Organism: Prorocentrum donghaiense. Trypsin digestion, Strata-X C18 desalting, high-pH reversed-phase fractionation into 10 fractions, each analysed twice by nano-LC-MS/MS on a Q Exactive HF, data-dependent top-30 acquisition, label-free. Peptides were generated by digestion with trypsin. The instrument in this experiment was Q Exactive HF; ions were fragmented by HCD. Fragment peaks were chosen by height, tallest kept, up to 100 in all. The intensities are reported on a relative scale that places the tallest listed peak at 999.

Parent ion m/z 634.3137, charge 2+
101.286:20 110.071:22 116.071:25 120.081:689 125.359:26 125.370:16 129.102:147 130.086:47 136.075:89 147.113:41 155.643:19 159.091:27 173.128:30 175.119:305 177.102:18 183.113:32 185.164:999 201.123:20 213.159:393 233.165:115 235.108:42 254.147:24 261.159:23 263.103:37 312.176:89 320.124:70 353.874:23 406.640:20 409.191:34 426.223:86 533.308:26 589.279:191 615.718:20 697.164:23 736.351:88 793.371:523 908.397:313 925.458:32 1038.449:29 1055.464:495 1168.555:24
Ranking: {"VLFDGFYNHR": "99%"}
Modifications: none; Formula: C60H82N16O15; Monoisotopic mass: 1266.6146 Da; Mass error: -1.3 ppm; Intensity explained: 88%; Bonds covered: 9 of 9; From protein: PPM-type phosphatase domain-containing protein (PCOR1329_LOCUS6785, A0ABN9Q3P3); Precursor neutral mass: 1266.613 Da; Order not shown by the fragments: none
Marked peaks: 110.071 (imm H), 120.081 (imm F), 136.075 (imm Y), 175.119 (y1), 185.164 (a2), 213.159 (b2), 233.165 (int(LF-CO)), 235.108 (int(FD-CO)), 261.159 (int(LF)), 263.103 (int(FD)), 312.176 (y2), 320.124 (int(FDG)), 409.191 (y3-NH3), 426.223 (y3), 589.279 (y4), 736.351 (y5), 793.371 (y6), 908.397 (y7), 1038.449 (y8-NH3), 1055.464 (y8), 1168.555 (y9)